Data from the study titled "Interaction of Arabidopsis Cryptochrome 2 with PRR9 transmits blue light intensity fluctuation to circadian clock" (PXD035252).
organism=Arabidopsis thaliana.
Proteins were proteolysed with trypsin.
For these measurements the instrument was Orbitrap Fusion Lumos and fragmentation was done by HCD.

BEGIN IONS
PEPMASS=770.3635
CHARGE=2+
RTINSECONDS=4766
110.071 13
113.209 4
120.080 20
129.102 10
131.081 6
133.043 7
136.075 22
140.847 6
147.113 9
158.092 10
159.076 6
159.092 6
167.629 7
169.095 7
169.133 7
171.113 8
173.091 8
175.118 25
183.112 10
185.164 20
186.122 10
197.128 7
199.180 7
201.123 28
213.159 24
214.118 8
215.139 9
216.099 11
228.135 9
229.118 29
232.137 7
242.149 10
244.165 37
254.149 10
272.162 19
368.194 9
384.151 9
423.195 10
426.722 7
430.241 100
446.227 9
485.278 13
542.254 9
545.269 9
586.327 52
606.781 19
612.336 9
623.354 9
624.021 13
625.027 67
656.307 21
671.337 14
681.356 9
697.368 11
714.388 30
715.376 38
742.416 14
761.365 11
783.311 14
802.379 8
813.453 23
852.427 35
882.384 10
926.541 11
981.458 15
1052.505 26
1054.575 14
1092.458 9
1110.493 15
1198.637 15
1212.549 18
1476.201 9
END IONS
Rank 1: EVVC[Carbamidomethyl]AEHGIDPTGR - 99%
Mods: carbamidomethylation on C4
Elemental formula: C63H102N20O23S
Calculated monoisotopic mass: 1538.7147 Da
Mass error: -1.5 ppm
Explained intensity: 40%
Peptide ends: one end was not made by the enzyme
Residues the ladder does not order: E1-V2, P11-T12
Assignments: 110.071 H immonium; 133.043 C(cam) immonium; 158.092 y(1)-NH3; 175.118 y(1); 201.123 a(2); 229.118 b(2); 232.137 y(2); 426.722 y(8)++; 430.241 y(4); 545.269 y(5); 606.781 y(11)++; 656.307 y(12)++; 697.368 y(7)-H2O; 715.376 y(7); 761.365 prec-H2O++; 852.427 y(8); 882.384 b(8); 981.458 y(9); 1052.505 y(10); 1092.458 b(10)-H2O; 1110.493 b(10); 1212.549 y(11)